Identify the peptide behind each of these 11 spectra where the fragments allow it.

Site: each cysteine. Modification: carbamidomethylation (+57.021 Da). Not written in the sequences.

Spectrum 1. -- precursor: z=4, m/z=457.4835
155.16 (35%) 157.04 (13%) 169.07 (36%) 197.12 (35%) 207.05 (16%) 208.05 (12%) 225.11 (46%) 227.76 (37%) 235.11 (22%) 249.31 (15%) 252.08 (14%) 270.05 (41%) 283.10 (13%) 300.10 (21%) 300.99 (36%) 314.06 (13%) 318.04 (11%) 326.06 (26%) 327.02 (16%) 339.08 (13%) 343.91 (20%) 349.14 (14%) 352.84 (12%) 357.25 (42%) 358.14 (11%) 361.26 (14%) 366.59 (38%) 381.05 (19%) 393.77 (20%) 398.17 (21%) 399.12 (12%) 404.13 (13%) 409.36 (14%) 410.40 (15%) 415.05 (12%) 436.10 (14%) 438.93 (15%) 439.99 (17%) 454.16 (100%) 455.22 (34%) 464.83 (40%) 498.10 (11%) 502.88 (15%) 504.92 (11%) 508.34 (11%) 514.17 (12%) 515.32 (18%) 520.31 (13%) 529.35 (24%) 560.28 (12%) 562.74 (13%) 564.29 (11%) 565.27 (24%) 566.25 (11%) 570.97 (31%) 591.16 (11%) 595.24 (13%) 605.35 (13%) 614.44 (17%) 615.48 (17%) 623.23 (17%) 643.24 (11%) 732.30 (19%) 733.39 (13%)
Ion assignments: y_1 at 155.16; a_2 at 197.12; b_2-H2O at 207.05; b_2 at 225.11; y_4 2+ at 227.76; y_2 at 270.05; y_3 at 357.25; y_3 13C at 358.14; b_6 2+ at 366.59; y_4 at 454.16; y_4 13C at 455.22; b_8 2+ at 464.83; b_4 at 498.10; y_5-H2O or y_15 3+ at 564.29; b_10-H2O 2+ at 570.97; b_5 at 595.24; b_11 2+ at 623.23; b_6 at 732.30
Putative peptide: HSHK[Label:13C(6)15N(2)]PHPVETSQPSDK[Label:13C(6)15N(2)]
Confidence: 99%
Other contenders: n/a
Molecular formula: C65[13C]12H119N21[15N]4O26
Explained intensity: 44%
Precursor neutral mass: 1825.905 Da
Stretches of unproven order: H1-S2, H3-K4, P7-V8, E9-S11

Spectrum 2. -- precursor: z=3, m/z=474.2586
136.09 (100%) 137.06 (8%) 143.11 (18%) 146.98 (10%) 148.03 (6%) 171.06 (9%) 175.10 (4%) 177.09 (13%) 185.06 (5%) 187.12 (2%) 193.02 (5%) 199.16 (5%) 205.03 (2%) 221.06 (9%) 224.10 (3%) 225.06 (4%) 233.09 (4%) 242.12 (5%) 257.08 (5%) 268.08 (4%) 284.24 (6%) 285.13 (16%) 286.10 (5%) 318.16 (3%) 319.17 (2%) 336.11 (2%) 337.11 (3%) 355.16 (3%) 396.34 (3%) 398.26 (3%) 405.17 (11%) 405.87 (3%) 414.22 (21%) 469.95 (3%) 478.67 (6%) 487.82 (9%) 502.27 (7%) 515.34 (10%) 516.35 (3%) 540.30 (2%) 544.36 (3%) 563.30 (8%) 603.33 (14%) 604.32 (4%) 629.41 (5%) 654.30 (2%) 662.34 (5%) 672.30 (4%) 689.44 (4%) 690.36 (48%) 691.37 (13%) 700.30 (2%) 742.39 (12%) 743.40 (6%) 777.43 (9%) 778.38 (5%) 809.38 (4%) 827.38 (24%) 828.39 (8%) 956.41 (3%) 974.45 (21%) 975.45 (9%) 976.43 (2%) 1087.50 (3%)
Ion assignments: Imm-Y at 136.09; y_1 at 185.06; a_2 at 193.02; b_2 at 221.06; y_2-NH3 at 225.06; y_2 at 242.12; y_3 at 355.16; y_7-H2O 2+ at 405.17; y_7 2+ at 414.22; y_8 2+ at 487.82; y_4 at 502.27; y_9 2+ at 544.36; y_5 at 603.33; y_5 13C at 604.32; y_11 2+ at 629.41; y_6-H2O at 672.30; y_6 at 690.36; y_6 13C at 691.37; y_7-H2O at 809.38; y_7 at 827.38; y_7 13C at 828.39; y_8 at 974.45; y_8 13C at 975.45; y_9 at 1087.50
Putative peptide: YGLIFHSTFIGR[Label:13C(6)15N(4)]
Confidence: 99%
Other contenders: n/a
Molecular formula: C62[13C]6H99N13[15N]4O16
Explained intensity: 60%
Precursor neutral mass: 1419.754 Da
Stretches of unproven order: none

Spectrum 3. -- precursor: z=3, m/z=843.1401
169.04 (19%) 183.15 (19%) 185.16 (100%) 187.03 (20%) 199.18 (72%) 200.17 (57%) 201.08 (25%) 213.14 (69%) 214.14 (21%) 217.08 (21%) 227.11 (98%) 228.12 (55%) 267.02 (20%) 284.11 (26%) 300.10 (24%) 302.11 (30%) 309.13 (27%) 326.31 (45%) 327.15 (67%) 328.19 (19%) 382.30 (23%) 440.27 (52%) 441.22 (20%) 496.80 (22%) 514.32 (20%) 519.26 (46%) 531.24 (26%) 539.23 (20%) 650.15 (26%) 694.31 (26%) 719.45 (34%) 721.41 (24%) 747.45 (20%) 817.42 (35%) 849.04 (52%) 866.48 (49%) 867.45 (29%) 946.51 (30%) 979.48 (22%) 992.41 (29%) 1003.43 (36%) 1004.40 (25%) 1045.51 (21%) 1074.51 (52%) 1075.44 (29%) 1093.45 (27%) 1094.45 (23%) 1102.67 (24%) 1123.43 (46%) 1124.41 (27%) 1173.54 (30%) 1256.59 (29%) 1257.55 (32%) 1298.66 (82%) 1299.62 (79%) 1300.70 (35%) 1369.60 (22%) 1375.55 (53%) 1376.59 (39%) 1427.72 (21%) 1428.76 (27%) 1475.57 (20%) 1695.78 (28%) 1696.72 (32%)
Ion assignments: nothing assigned
Putative peptide: unassigned
Precursor neutral mass: 2526.398 Da

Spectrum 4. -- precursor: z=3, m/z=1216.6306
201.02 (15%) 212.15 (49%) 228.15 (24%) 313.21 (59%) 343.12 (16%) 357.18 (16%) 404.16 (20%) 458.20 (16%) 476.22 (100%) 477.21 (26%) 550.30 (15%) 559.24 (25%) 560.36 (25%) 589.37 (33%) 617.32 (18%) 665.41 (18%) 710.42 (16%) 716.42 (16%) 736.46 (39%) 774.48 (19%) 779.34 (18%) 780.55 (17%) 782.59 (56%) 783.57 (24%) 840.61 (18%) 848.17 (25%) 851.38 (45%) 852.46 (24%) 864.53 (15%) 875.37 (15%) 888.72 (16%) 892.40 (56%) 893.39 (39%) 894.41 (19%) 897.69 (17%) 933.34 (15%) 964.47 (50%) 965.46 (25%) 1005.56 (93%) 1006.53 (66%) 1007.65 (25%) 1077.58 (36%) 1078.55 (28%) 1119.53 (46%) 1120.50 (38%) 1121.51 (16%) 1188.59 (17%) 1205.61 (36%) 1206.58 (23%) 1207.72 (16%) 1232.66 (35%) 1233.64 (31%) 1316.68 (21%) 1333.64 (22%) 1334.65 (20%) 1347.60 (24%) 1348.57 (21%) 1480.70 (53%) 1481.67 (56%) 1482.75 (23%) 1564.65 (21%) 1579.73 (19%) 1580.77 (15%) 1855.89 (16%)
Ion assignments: b_2 at 201.02; y_2 at 212.15; y_3 at 313.21; y_4-H2O at 458.20; y_4 at 476.22; y_4 13C at 477.21; b_5 at 550.30; b_10 2+ at 560.36; y_5 at 589.37; b_11 2+ at 617.32; b_6 at 665.41; y_6 at 736.46; b_7 at 779.34; b_14 2+ at 782.59; b_15 2+ at 848.17; y_7 at 851.38; y_7 13C at 852.46; b_8 at 892.40; b_8 13C at 893.39; b_16 2+ at 897.69; y_8 at 964.47; y_8 13C at 965.46; b_9 at 1005.56; b_9 13C at 1006.53; y_9 at 1077.58; y_9 13C at 1078.55; b_10 at 1119.53; b_10 13C at 1120.50; y_10-NH3 at 1188.59; y_10 at 1205.61; y_10 13C at 1206.58; b_11 at 1232.66; b_11 13C at 1233.64; y_11-NH3 at 1316.68; y_11 at 1333.64; y_11 13C at 1334.65; b_12 at 1347.60; b_12 13C at 1348.57; y_12 at 1480.70; y_12 13C at 1481.67; y_13 at 1579.73; y_13 13C at 1580.77
Putative peptide: SLVLHDNLINLDTDMVSSTVFQQILDFIYTGK[Label:13C(6)15N(2)]
Confidence: 99%
Other contenders: n/a
Molecular formula: C158[13C]6H259N37[15N]2O52S
Explained intensity: 78%
Precursor neutral mass: 3646.870 Da
Stretches of unproven order: S1-L2, V3-H5, T13-D14, S17-T19, G31-K32

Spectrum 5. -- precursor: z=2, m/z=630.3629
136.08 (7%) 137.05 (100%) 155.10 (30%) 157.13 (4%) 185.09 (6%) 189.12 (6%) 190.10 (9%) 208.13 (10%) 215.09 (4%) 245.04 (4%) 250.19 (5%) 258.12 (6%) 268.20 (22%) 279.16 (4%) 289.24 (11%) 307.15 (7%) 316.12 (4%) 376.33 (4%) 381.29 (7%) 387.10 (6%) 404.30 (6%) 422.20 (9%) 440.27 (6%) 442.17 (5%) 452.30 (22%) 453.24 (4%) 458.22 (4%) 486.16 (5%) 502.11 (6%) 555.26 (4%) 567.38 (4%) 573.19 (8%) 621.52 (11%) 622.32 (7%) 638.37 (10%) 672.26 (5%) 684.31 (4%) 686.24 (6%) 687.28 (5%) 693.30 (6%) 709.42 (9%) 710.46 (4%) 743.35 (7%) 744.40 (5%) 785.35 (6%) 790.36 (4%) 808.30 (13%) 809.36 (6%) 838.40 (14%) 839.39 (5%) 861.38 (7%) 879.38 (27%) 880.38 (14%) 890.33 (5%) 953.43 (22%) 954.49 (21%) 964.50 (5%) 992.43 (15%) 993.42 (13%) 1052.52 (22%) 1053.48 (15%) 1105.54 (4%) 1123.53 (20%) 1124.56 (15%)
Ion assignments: y_1-H2O at 137.05; y_1 at 155.10; b_2-H2O at 190.10; b_2 at 208.13; y_2-H2O at 250.19; y_2 at 268.20; a_3 at 279.16; b_3-H2O at 289.24; b_3 at 307.15; y_3 at 381.29; b_4-H2O at 404.30; b_4 at 422.20; y_4 at 452.30; y_4 13C at 453.24; y_5 at 567.38; precursor-H2O 2+ at 621.52; y_6 at 638.37; b_7 at 693.30; y_7 at 709.42; y_7 13C at 710.46; b_8-H2O at 790.36; b_8 at 808.30; b_8 13C at 809.36; y_8 at 838.40; y_8 13C at 839.39; b_9-H2O at 861.38; b_9 at 879.38; b_9 13C at 880.38; y_9 at 953.43; a_10 at 964.50; b_10 at 992.43; y_10 at 1052.52; y_10 13C at 1053.48; y_11 at 1123.53; y_11 13C at 1124.56
Putative peptide: K[Label:13C(6)15N(2)]AVDEAADALLK[Label:13C(6)15N(2)]
Confidence: 99%
Other contenders: n/a
Molecular formula: C42[13C]12H94N10[15N]4O19
Explained intensity: 74%
Precursor neutral mass: 1258.711 Da
Stretches of unproven order: none

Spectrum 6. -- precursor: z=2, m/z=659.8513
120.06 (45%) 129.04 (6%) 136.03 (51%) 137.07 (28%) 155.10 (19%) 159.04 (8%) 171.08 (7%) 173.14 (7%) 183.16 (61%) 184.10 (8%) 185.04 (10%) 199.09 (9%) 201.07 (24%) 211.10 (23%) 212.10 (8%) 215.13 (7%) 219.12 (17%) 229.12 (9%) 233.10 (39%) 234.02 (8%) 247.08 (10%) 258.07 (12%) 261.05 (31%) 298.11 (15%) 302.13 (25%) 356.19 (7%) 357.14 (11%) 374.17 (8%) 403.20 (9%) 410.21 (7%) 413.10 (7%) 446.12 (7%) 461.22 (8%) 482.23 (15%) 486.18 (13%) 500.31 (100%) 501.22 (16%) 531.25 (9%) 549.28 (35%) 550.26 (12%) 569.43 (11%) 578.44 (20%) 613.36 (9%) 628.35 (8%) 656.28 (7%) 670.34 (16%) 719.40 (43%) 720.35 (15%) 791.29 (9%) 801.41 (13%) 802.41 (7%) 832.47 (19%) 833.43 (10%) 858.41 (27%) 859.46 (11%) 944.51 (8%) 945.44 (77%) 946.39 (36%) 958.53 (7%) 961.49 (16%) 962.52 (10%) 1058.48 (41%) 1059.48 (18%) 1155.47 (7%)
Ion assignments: Imm-F at 120.06; y_1 at 155.10; a_2 at 233.10; b_2 at 261.05; y_2 at 302.13; b_3-H2O at 356.19; b_3-NH3 at 357.14; b_3 at 374.17; y_3 at 403.20; b_4 at 461.22; y_4-H2O at 482.23; y_4 at 500.31; y_4 13C at 501.22; y_11-H2O 2+ at 569.43; y_11 2+ at 578.44; y_5 at 613.36; y_6 at 670.34; y_7 at 801.41; y_7 13C at 802.41; y_8 at 858.41; y_8 13C at 859.46; y_9 at 945.44; y_9 13C at 946.39; y_10 at 1058.48; y_10 13C at 1059.48; y_11 at 1155.47
Putative peptide: YPLSGMGLPTFK[Label:13C(6)15N(2)]
Confidence: 99%
Other contenders: n/a
Molecular formula: C56[13C]6H95N11[15N]2O16S
Explained intensity: 52%
Precursor neutral mass: 1317.688 Da
Stretches of unproven order: none

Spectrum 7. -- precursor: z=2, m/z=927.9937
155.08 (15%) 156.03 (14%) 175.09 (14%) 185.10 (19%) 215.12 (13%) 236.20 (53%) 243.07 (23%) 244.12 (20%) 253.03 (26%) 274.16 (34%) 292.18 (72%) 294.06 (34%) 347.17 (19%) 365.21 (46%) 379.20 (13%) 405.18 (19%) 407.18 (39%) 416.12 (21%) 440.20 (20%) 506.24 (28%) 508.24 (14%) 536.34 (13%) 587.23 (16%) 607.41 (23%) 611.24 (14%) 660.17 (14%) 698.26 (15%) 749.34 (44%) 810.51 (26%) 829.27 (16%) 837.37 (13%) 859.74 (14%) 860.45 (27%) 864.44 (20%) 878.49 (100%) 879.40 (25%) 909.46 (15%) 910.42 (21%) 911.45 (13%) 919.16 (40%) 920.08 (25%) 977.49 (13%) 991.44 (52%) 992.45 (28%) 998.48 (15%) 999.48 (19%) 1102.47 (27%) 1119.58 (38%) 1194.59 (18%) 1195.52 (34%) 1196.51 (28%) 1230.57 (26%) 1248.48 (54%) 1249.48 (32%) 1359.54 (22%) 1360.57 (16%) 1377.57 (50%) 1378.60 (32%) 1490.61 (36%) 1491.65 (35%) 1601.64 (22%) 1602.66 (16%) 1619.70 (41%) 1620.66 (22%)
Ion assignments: y_1 at 155.08; b_2 at 236.20; y_2-H2O at 274.16; y_2 at 292.18; b_3-H2O at 347.17; b_3 at 365.21; y_3 at 405.18; y_4 at 506.24; b_5 at 607.41; y_6 at 749.34; y_13 2+ at 810.51; y_7-H2O at 860.45; b_7 at 864.44; y_7 at 878.49; y_7 13C at 879.40; precursor-H2O 2+ at 919.16; b_8 at 977.49; y_8 at 991.44; y_8 13C at 992.45; y_9-NH3 at 1102.47; y_9 at 1119.58; y_10-H2O at 1230.57; y_10 at 1248.48; y_10 13C at 1249.48; y_11-H2O at 1359.54; y_11-H2O 13C at 1360.57; y_11 at 1377.57; y_11 13C at 1378.60; y_12 at 1490.61; y_12 13C at 1491.65; y_13-H2O at 1601.64; y_13-H2O 13C at 1602.66; y_13 at 1619.70; y_13 13C at 1620.66
Putative peptide: VK[Label:13C(6)15N(2)]ELEEQLENETLHK[Label:13C(6)15N(2)]
Confidence: 99%
Other contenders: n/a
Molecular formula: C67[13C]12H131N17[15N]4O29
Explained intensity: 67%
Precursor neutral mass: 1853.973 Da
Stretches of unproven order: V1-K2, N10-E11

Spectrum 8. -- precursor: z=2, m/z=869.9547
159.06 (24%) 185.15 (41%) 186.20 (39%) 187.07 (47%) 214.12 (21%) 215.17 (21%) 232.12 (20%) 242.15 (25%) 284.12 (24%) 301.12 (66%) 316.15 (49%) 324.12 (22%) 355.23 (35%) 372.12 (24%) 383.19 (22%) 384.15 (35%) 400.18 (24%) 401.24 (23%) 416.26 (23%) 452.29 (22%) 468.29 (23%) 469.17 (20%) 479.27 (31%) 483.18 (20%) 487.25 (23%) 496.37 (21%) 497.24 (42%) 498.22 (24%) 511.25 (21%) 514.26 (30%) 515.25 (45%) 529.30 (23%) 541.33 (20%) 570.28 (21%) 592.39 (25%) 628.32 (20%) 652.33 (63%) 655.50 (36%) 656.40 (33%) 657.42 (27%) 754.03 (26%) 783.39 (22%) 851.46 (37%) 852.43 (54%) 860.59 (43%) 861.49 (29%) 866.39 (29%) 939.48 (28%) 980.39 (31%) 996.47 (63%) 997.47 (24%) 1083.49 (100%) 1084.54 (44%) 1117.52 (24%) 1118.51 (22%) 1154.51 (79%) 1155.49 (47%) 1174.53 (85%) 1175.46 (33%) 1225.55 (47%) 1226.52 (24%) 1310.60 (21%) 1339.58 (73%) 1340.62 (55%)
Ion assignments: a_2 at 159.06; y_1 at 185.15; b_2 at 187.07; y_2 or b_3-NH3 at 284.12; b_3 at 301.12; a_4 at 372.12; b_4-NH3 at 383.19; b_4 at 400.18; b_5-H2O at 496.37; b_5-NH3 at 497.24; b_5 at 514.26; y_5 at 541.33; a_7 at 628.32; y_6 at 655.50; y_7 at 783.39; precursor-H2O 2+ at 860.59; y_9 at 939.48; y_10 at 996.47; y_10 13C at 997.47; y_11 at 1083.49; y_12 at 1154.51; y_12 13C at 1155.49; y_13 at 1225.55; y_13 13C at 1226.52; y_14 at 1339.58; y_14 13C at 1340.62
Putative peptide: SVNVNAASGGVQNSGIVR[Label:13C(6)15N(4)]
Confidence: 99%
Other contenders: n/a
Molecular formula: C64[13C]6H121N21[15N]4O26
Explained intensity: 47%
Precursor neutral mass: 1737.895 Da
Stretches of unproven order: S1-V2, G10-V11, S14-V17

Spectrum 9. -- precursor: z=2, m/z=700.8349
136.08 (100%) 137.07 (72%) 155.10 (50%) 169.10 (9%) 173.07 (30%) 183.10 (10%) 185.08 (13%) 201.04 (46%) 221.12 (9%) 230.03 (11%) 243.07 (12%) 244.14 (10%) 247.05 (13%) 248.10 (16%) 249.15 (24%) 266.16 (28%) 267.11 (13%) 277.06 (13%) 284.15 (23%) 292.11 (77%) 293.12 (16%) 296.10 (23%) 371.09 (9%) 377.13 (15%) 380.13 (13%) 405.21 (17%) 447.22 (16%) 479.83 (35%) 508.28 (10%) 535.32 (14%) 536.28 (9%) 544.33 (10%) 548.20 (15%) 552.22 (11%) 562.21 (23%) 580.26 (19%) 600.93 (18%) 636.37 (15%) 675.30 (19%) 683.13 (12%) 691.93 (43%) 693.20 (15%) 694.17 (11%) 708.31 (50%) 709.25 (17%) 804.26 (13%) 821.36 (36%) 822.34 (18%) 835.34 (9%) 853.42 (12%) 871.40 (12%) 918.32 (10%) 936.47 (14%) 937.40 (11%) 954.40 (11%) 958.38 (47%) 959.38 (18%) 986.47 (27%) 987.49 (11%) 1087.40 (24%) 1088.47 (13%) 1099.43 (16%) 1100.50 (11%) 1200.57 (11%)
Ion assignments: Imm-Y at 136.08; y_1 at 155.10; a_2 at 173.07; b_2-H2O at 183.10; b_2 at 201.04; y_2-H2O at 266.16; y_2 at 284.15; b_3-H2O at 296.10; y_3 at 447.22; y_7 2+ at 479.83; y_8 2+ at 544.33; y_4 at 548.20; a_5 at 552.22; b_5-H2O at 562.21; b_5 at 580.26; y_9 2+ at 600.93; y_10 2+ at 636.37; b_6-H2O at 675.30; precursor-H2O 2+ at 691.93; b_6 at 693.20; y_5 at 708.31; y_5 13C at 709.25; y_6 at 821.36; y_6 13C at 822.34; b_7-H2O at 835.34; b_7 at 853.42; b_8-H2O at 936.47; b_8 at 954.40; y_7 at 958.38; y_7 13C at 959.38; y_8 at 1087.40; y_8 13C at 1088.47; b_9-H2O at 1099.43; b_9-H2O 13C at 1100.50; y_9 at 1200.57
Putative peptide: EALEHLCTYEK[Label:13C(6)15N(2)]
Confidence: 99%
Other contenders: n/a
Molecular formula: C54[13C]6H93N13[15N]2O21S
Explained intensity: 63%
Precursor neutral mass: 1399.655 Da
Stretches of unproven order: none

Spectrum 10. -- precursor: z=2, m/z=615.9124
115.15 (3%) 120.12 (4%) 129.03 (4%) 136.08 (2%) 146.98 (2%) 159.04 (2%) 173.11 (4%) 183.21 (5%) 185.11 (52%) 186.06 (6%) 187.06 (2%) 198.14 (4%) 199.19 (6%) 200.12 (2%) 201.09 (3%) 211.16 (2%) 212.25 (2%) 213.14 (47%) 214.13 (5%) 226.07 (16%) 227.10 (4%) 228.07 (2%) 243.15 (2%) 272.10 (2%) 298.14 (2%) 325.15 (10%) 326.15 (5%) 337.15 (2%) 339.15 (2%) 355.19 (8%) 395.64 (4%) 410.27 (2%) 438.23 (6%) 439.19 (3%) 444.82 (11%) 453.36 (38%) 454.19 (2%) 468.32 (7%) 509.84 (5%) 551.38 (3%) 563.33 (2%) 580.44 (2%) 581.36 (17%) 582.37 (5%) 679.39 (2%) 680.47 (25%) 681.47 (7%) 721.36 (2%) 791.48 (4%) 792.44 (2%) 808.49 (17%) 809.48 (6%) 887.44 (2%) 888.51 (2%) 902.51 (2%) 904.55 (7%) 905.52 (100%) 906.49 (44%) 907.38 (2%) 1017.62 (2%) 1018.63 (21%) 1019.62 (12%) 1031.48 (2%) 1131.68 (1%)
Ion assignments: y_1 or a_2 at 185.11; b_2 at 213.14; y_3 at 355.19; y_8 2+ at 453.36; y_4 at 468.32; y_9 2+ at 509.84; b_5 at 551.38; y_5 at 581.36; y_5 13C at 582.37; y_6 at 680.47; y_6 13C at 681.47; y_7-NH3 at 791.48; y_7-NH3 13C at 792.44; y_7 at 808.49; y_7 13C at 809.48; y_8-H2O at 887.44; y_8 at 905.52; y_8 13C at 906.49; y_9 at 1018.63; y_9 13C at 1019.62
Putative peptide: VILPQVLLGLR[Label:13C(6)15N(4)]
Confidence: 99%
Other contenders: n/a
Molecular formula: C52[13C]6H105N11[15N]4O13
Explained intensity: 74%
Precursor neutral mass: 1229.810 Da
Stretches of unproven order: V1-I2, G9-R11

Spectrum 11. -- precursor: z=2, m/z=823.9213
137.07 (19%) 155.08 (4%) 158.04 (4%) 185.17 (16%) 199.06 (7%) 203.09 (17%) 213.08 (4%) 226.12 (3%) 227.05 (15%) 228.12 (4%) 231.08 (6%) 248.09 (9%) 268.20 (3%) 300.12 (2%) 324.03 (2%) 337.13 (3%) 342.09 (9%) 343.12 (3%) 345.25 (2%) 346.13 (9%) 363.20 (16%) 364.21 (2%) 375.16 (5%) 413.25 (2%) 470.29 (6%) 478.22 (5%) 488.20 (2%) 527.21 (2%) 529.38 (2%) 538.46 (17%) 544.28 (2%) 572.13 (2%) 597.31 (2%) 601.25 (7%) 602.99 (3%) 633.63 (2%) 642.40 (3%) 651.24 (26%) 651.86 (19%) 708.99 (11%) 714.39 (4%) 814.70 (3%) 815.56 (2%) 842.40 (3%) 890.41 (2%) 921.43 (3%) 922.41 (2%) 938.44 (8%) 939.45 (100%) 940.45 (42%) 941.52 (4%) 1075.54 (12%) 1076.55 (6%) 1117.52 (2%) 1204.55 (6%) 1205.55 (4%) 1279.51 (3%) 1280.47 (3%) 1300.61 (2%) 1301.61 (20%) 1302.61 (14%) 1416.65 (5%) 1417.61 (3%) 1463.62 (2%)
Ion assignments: y_1 at 185.17; a_2 at 203.09; b_2-H2O at 213.08; b_2 at 231.08; y_2 at 300.12; b_3 at 346.13; y_3 at 413.25; y_8 2+ at 470.29; y_4-NH3 at 527.21; y_9 2+ at 538.46; b_5 at 572.13; y_5 at 601.25; y_10 2+ at 602.99; y_11 2+ at 651.24; y_12 2+ at 708.99; y_6 at 714.39; y_7 at 842.40; y_8-H2O at 921.43; y_8 at 939.45; y_8 13C at 940.45; y_9 at 1075.54; y_9 13C at 1076.55; y_10 at 1204.55; y_10 13C at 1205.55; y_11 at 1301.61; y_11 13C at 1302.61; y_12 at 1416.65; y_12 13C at 1417.61
Putative peptide: MVDPEK[Label:13C(6)15N(2)]PQLGMIDR[Label:13C(6)15N(4)]
Confidence: 99%
Other contenders: n/a
Molecular formula: C57[13C]12H117N13[15N]6O22S2
Explained intensity: 66%
Precursor neutral mass: 1645.828 Da
Stretches of unproven order: M1-V2, G10-M11

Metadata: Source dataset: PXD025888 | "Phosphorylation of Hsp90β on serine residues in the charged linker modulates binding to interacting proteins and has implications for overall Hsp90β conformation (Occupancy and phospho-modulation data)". Organism of origin: Homo sapiens. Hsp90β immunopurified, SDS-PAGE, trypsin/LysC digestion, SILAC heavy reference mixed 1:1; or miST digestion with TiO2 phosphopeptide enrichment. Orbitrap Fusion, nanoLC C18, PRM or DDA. Data acquired on Orbitrap Fusion. Expect fragment mass errors of up to 0.5 m/z.